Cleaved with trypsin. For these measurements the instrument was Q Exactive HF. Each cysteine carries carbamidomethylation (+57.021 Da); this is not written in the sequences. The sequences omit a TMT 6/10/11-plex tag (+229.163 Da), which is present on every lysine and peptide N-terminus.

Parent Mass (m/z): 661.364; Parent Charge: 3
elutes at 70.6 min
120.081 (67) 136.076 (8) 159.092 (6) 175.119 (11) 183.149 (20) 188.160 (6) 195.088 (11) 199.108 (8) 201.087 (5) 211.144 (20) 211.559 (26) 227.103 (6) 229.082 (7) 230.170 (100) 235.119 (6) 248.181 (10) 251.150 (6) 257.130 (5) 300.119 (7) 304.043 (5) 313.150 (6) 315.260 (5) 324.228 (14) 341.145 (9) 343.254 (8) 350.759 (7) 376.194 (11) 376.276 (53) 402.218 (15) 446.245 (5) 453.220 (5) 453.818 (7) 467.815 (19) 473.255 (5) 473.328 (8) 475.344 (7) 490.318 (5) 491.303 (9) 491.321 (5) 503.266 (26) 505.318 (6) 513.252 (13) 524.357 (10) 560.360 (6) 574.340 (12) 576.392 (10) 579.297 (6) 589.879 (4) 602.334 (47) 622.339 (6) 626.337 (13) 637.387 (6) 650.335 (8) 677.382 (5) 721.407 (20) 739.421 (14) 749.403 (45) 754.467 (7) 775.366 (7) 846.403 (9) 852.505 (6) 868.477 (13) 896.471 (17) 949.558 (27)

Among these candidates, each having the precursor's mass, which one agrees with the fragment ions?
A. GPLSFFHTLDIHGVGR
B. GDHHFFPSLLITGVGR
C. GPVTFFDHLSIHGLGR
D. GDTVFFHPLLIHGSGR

Option D. Totals of matched b and y ions: 2 for A, 2 for B, 5 for C and 14 for D.

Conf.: secure
Annotation: 120.081: F immonium | 175.119: y1 | 230.170: whole tag | 257.130: y5^2 | 324.228: internal-PLL | 376.194: y4 | 402.218: b2 | 503.266: b3 | 513.252: y5 | 574.340: a4 | 602.334: b4 | 622.339: b9^2 | 626.337: y6 | 721.407: y7-18 | 739.421: y7 | 749.403: b5 | 852.505: y8 | 868.477: a6 | 896.471: b6 | 949.558: y9